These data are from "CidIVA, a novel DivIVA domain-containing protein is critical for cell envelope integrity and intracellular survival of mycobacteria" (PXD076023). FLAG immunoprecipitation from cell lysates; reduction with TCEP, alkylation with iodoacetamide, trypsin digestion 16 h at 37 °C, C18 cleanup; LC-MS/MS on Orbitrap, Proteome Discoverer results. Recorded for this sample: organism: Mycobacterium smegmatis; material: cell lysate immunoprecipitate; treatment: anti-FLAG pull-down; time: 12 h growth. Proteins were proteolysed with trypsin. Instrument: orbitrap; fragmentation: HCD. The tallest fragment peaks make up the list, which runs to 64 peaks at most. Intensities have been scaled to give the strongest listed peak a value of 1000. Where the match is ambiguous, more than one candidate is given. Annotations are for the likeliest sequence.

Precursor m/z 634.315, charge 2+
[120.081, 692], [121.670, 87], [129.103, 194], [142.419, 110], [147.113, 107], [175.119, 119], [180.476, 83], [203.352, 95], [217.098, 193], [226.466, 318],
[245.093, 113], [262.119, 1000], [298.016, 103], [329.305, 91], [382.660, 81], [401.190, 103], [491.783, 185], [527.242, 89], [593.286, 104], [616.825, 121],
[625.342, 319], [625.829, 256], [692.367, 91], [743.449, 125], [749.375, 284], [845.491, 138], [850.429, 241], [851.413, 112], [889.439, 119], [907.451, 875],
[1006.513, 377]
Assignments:
- 175.119: y1 +R
- 593.286: y5
- 692.367: y6 +V
- 749.375: y7 +G
- 850.429: y8 +T
- 907.451: y9 +G
- 1006.513: y10 +V
- 262.119: b2 +FN
- 889.439: y9-H2O
- 245.093: b2-NH3
- 401.190: b4-NH3
- 120.081: imm(F)
Best hit: FNVGTGVETSTR
How sure: 0.99
Modified residues: none; Monoisotopic mass: 1266.6204 Da; Intensity explained: 59%; Backbone bonds with an ion: 7 of 11; Measured neutral mass: 1266.615 Da